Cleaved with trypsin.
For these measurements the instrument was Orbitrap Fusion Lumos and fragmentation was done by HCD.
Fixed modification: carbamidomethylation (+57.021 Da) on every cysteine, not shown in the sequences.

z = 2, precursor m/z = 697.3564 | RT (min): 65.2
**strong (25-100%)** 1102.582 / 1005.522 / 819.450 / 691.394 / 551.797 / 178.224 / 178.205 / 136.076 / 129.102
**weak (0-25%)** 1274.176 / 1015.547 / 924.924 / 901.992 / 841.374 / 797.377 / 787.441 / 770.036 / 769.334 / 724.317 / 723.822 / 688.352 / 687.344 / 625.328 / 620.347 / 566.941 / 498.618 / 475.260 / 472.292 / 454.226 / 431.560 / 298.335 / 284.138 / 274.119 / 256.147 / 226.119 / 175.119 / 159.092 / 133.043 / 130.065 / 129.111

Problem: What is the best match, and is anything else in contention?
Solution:
1. GSFPWQAKMVSR [secure]

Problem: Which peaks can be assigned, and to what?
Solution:
m/z 175.119: y1
m/z 620.347: y5
m/z 691.394: y6
m/z 819.450: y7
m/z 1005.522: y8
m/z 1102.582: y9
m/z 551.797: y9^2+
m/z 625.328: y10^2+
m/z 274.119: b3-18
m/z 688.352: parent-18^2+
m/z 159.092: immonium W